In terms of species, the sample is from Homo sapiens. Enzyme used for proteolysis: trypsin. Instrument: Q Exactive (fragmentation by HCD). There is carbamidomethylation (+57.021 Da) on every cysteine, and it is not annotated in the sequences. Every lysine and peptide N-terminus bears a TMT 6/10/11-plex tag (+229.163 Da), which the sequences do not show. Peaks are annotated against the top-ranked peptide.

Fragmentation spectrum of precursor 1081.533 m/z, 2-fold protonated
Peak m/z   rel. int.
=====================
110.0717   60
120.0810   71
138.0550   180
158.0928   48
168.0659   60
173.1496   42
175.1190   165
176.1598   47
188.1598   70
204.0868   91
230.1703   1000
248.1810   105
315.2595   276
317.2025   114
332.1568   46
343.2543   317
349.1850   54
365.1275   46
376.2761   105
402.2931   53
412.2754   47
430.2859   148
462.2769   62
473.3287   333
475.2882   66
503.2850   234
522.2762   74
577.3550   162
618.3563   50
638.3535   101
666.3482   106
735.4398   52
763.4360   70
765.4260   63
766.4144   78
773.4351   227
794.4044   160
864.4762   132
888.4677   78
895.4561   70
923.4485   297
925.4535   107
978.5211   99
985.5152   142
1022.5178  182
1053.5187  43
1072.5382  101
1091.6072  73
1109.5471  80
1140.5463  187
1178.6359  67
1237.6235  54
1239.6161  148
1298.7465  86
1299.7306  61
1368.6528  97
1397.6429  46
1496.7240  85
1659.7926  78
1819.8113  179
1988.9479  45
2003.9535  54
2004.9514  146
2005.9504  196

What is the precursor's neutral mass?
With 1.00728 as the proton mass, (m/z − 1.00728) × 2 = 2161.051 Da.

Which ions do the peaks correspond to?
175.1190 (y1 +R), 349.1850 (y3 +SS), 618.3563 (y6 +GVL), 765.4260 (y7 +F), 925.4535 (y8 +C), 1053.5187 (y9 +Q), 1140.5463 (y10 +S), 1239.6161 (y11 +V), 1368.6528 (y12 +E), 1496.7240 (y13 +Q), 1659.7926 (y14 +Y), 1819.8113 (y15 +C), 343.2543 (b1 +I), 503.2850 (b2 +C), 666.3482 (b3 +Y), 794.4044 (b4 +Q), 923.4485 (b5 +E), 1022.5178 (b6 +V), 1109.5471 (b7 +S), 1397.6429 (b9 +QC), 158.0928 (y1-NH3), 332.1568 (y3-NH3), 315.2595 (a1), 475.2882 (a2), 638.3535 (a3), 766.4144 (a4), 895.4561 (a5), 365.1275 (internal CFG), 120.0810 (imm(F)), 230.1703 (tag ion)

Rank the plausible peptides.
ICYQEVSQCFGVLSSR
Reliability: 0.99

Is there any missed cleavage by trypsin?
Zero.